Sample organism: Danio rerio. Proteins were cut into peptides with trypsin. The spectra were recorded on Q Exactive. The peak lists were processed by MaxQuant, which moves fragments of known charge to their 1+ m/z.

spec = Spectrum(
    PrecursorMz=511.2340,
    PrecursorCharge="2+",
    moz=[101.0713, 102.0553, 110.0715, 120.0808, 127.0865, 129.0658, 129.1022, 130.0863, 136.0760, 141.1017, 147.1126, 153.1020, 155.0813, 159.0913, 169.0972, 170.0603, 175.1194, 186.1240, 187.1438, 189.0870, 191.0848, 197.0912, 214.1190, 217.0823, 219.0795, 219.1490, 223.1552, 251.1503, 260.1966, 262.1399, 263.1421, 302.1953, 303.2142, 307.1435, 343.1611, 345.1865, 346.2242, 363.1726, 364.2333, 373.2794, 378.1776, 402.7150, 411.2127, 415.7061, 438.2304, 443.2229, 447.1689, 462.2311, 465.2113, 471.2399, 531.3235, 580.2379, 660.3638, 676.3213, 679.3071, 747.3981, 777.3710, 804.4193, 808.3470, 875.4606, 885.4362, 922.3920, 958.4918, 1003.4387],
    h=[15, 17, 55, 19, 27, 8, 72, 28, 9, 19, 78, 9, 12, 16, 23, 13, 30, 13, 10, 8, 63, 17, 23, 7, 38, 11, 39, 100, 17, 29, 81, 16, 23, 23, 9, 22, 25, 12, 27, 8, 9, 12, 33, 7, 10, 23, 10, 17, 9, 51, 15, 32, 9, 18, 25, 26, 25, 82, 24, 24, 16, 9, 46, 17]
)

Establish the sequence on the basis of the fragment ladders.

Precursor m/z 511.2340, charge 2+, neutral mass 1020.453 Da.

y ladder from the C-terminus, baseline water + proton = 19.018:
y1 147.1126: +128.0948 = K
y2 307.1435: +160.0309 = C(+57.02)
y3 378.1776: +71.0341 = A
y4 465.2113: +87.0337 = S
y5 580.2379: +115.0266 = D
y6 679.3071: +99.0692 = V
y7 808.3470: +129.0399 = E
y8 922.3920: +114.0450 = N
What remains between the final y ion and the whole peptide (MH+)? 99.07 = V

b ions, from the N-terminus, starting at a proton (1.007):
b2 214.1190: +213.1117 = perhaps G + R, or N + V (order unknown)
b3 343.1611: +129.0421 = E

So the match is VNEVDSAC[Carbamidomethyl]K, and its mass works out to 1020.455 Da.

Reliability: 99%
Ions assigned:
* 147.1126 = y1
* 307.1435 = y2
* 378.1776 = y3
* 465.2113 = y4
* 580.2379 = y5
* 679.3071 = y6
* 808.3470 = y7
* 922.3920 = y8
* 214.1190 = b2
* 343.1611 = b3
* 129.1022 = y1-H2O
* 130.0863 = y1-NH3
* 197.0912 = b2-NH3
* 186.1240 = a2
* 102.0553 = immonium E